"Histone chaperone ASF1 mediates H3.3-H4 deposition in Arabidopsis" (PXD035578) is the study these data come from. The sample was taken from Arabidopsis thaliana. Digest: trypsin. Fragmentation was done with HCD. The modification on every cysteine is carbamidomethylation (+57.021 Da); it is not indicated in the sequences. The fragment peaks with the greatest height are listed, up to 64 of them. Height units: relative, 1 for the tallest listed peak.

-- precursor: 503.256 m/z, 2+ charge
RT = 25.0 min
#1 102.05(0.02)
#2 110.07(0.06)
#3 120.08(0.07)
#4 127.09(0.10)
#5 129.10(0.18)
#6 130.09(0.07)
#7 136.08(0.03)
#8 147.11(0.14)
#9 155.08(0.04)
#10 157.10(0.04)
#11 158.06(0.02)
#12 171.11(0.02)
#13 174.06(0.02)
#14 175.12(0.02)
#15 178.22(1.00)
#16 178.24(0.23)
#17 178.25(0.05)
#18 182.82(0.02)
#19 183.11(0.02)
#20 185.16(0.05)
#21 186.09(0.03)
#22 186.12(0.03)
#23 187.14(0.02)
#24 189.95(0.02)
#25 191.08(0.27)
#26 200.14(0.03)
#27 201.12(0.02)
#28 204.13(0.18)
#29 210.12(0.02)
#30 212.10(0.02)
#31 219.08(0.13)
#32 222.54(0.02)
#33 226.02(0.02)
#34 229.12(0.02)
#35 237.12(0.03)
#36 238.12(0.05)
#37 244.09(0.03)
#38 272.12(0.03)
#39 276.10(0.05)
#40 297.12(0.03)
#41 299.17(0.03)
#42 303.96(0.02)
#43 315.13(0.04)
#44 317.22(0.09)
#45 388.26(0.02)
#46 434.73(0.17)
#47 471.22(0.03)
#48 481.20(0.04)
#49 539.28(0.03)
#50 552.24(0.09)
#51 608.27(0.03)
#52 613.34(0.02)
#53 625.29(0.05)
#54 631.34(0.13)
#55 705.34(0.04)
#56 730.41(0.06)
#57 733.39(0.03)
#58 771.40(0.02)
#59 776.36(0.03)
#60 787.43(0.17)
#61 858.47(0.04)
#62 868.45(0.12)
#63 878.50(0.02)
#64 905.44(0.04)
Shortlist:
1. M[Oxidation]AGVENALGK, probability 99%
Mods: oxidation on M1 | Monoisotopic mass: 1004.4961 Da | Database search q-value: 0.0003 | Neutral mass: 1004.497 Da
Ion assignments:
a2: 191.08
y1-H2O: 129.10
y2: 204.13
y8: 787.43
y1: 147.11
b2: 219.08
y6: 631.34
y3: 317.22
y1-NH3: 130.09
y7: 730.41
b3: 276.10
b7-CH4SO: 625.29
y9: 858.47
int(ENA): 315.13
b2-CH4SO: 155.08
int(NAL): 299.17
y2-H2O: 186.12
int(ENA-H2O): 297.12
y4: 388.26
b3-CH4SO: 212.10
imm E: 102.05